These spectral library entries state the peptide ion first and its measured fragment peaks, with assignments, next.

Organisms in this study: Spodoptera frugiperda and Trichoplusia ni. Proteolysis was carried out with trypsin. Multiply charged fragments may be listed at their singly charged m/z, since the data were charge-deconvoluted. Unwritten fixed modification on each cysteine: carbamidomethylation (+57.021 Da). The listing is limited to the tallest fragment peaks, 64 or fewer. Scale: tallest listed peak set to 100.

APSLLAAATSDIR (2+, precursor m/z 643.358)
-----
(120.081,4)
(129.103,6)
(136.076,7)
(141.103,6) <a2>
(143.082,11) <internal-AA>
(146.784,4)
(147.113,5)
(161.038,4)
(169.097,10) <b2>
(175.120,9) <y1>
(185.093,6) <internal-PS>
(226.121,5)
(244.166,44)
(256.130,22) <b3>
(256.166,45) <internal-LAA>
(270.146,12)
(272.173,9)
(288.154,12)
(288.204,41) <y2>
(351.203,6) <b4-18>
(355.236,7)
(369.216,7) <b4>
(427.459,6)
(454.300,7) <a5>
(482.294,6) <b5>
(662.348,19) <y6>
(673.363,10)
(733.383,41) <y7>
(744.402,8)
(773.894,8)
(804.423,100) <y8>
(845.449,12)
(917.506,38) <y9>
(932.482,79)
(1002.905,7)
(1031.558,27)
(1117.620,12) <y11>
(1118.643,9)
(1292.039,7)
-----
Match probability: 99%

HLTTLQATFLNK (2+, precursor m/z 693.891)
-----
(120.068,4)
(120.081,21) <Imm-F>
(129.102,30) <y1-18>
(129.112,5)
(136.076,11)
(147.113,21) <y1>
(157.133,5)
(172.396,4)
(178.134,6)
(179.603,4)
(183.197,5)
(185.128,5)
(223.156,81) <a2>
(226.117,8)
(245.327,4)
(251.150,99) <b2>
(261.156,22) <y2>
(316.483,5)
(374.240,8) <y3>
(453.247,6) <b4>
(456.241,11)
(539.253,7)
(539.744,7)
(548.761,6)
(566.335,6) <b5>
(601.333,6)
(604.805,25)
(653.729,7)
(676.375,6) <b6-18>
(685.384,8) <prec-17^2+>
(745.383,6)
(765.439,8) <b7>
(813.409,31)
(846.424,6)
(848.457,19) <b8-18>
(877.410,20)
(910.461,50)
(974.464,55)
(995.526,8) <b9-18>
(1126.647,8) <b10>
(1134.540,7)
(1136.638,100) <y10>
(1249.721,17) <y11>
(1385.772,53)
-----
Match probability: 99%

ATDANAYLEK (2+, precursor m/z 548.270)
-----
(127.086,8)
(129.102,16) <y1-18>
(130.032,2)
(130.086,8) <y1-17>
(136.076,3) <Imm-Y>
(141.102,4)
(145.097,28) <a2>
(147.113,21) <y1>
(155.081,11) <b2-18>
(159.076,3)
(169.134,24)
(173.093,20) <b2>
(178.212,9)
(189.087,4)
(197.129,7)
(199.071,2)
(215.139,3)
(217.082,13)
(230.114,3)
(233.132,85)
(240.135,4)
(243.133,3)
(249.160,7)
(258.146,10) <y2-18>
(261.126,24)
(270.108,15) <b3-18>
(276.155,17) <y2>
(288.120,9) <b3>
(298.177,2)
(301.116,2) <internal-DAN>
(326.172,10)
(349.150,2) <internal-NAY>
(359.157,3) <b4>
(372.152,9) <internal-DANA>
(376.221,16)
(389.240,17) <y3>
(390.169,28)
(491.246,12)
(503.748,3) <y9-18^2+>
(507.276,2)
(535.217,3)
(538.793,3)
(539.267,3) <prec-18^2+>
(552.303,19) <y4>
(560.255,3)
(592.294,46)
(614.328,3)
(623.340,15) <y5>
(678.331,7)
(688.367,2)
(705.380,41)
(720.346,4)
(737.382,37) <y6>
(784.461,2)
(808.422,42) <y7>
(816.404,25)
(819.398,8)
(834.421,100)
(867.460,3)
(923.446,99) <y8>
(947.508,8)
(957.492,48)
(1024.482,7)
(1030.544,28)
-----
Match probability: 99%

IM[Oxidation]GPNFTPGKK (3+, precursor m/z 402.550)
-----
(120.081,44) <Imm-F>
(127.087,4) <internal-GP-28>
(129.103,26) <y1-18>
(130.087,4) <y1-17>
(147.113,8) <y1>
(155.082,5) <internal-GP>
(169.134,3)
(180.102,22)
(186.124,18) <internal-GK>
(194.107,4)
(197.129,4) <b2-64>
(205.065,3) <internal-M[Oxidation]G>
(206.140,2)
(212.103,5) <internal-PN>
(215.145,8) <y4^2+>
(221.129,3)
(242.615,2)
(244.101,3)
(257.197,3) <y2-18>
(261.127,15) <b2>
(269.125,10) <internal-GPN>
(275.208,11) <y2>
(283.177,24) <internal-PGK>
(301.187,8)
(318.149,11) <b3>
(320.675,3)
(332.230,18) <y3>
(352.674,5)
(359.171,3) <internal-PNF>
(388.204,3)
(411.271,5) <y4-18>
(415.200,5) <b4>
(416.159,5) <internal-M[Oxidation]GPN>
(419.994,5)
(429.283,100) <y4>
(444.751,2) <y8^2+>
(454.209,3)
(465.248,6) <b5-64>
(482.203,3)
(484.221,4)
(486.305,2)
(499.231,3)
(501.248,3) <a5>
(512.221,2) <b5-17>
(512.321,3) <y5-18>
(529.245,45) <b5>
(530.332,12) <y5>
(543.290,3)
(546.202,2)
(563.228,8)
(567.294,6)
(584.323,2)
(595.288,6)
(612.315,13) <b6-64>
(631.294,8)
(648.319,5) <a6>
(659.284,4) <b6-17>
(659.393,3) <y6-18>
(676.312,11) <b6>
(677.405,3) <y6>
(791.442,6) <y7>
(888.490,2) <y8>
(945.524,2) <y9>
(1010.535,3)
-----
Match probability: 99%

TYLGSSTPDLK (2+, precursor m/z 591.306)
-----
(129.102,1) <y1-18>
(136.076,6) <Imm-Y>
(147.113,2) <y1>
(171.113,2) <internal-LG>
(192.102,2)
(193.097,2)
(213.087,2) <internal-PD>
(237.124,100) <a2>
(249.160,4) <internal-YL-28>
(258.145,1) <internal-LGS>
(260.197,11) <y2>
(265.119,42) <b2>
(277.155,1) <internal-YL>
(315.131,2)
(326.171,4) <internal-PDL>
(378.202,2) <b3>
(410.205,1)
(428.216,2)
(454.267,3) <y4-18>
(472.277,31) <y4>
(573.327,5) <y5>
(607.310,2)
(622.284,2)
(640.294,2)
(658.306,4)
(660.358,7) <y6>
(711.373,1)
(747.390,14) <y7>
(753.379,1)
(768.393,2)
(771.390,1)
(786.401,5) <y8-18>
(804.411,73) <y8>
(881.474,3)
(899.485,7) <y9-18>
(917.495,75) <y9>
(1080.559,2) <y10>
-----
Match probability: 99%